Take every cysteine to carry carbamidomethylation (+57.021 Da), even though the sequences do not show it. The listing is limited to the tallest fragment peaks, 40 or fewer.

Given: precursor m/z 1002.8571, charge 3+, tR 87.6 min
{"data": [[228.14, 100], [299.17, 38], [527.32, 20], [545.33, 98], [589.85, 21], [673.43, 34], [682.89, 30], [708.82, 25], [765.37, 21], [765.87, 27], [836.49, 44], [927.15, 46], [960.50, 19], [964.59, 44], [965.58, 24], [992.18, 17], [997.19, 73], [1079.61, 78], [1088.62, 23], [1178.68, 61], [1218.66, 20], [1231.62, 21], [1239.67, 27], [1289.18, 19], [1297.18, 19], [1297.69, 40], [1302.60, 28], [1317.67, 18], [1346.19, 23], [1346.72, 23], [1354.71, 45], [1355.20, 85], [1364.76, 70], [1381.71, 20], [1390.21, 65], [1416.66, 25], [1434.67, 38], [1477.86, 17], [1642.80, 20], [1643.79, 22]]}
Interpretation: NLADDSSENKVENLLWVDKYKPTSLK 0.99
Modifications: none; Formula: C133H212N34O45; Calculated monoisotopic mass: 3005.5346 Da; Matched intensity: 83%; Cleavages seen: 13 of 25; Source protein: Replication factor C subunit 1 (RFC1, P35251); Protein's organism: Homo sapiens
What each peak is:
y5	545.33
y6	673.43
y7	836.49
y8	964.59
y9	1079.61
y10	1178.68
y10²⁺	589.85
y11	1364.76
y11²⁺	682.89
y12	1477.86
y21²⁺	1239.67
y22²⁺	1297.18
y23²⁺	1354.71
y24²⁺	1390.21
y24³⁺	927.15
b2	228.14
b3	299.17
b13²⁺	708.82
b14²⁺	765.37
b15	1642.80
b21²⁺	1231.62
y5-H2O	527.32
y23-NH3²⁺	1346.19
y24-NH3²⁺	1381.71
prec-NH3³⁺	997.19
b14²⁺ M+1	765.87
y22²⁺ M+1	1297.69
y23²⁺ M+1	1355.20
b15 M+1	1643.79

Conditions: Source species: Homo sapiens. Sample details: treatment: SP1 motif DNA; method: label-free; reduction/alkylation: DTT and iodoacetamide. Peptides were produced with trypsin as the protease. The fragments were produced by HCD.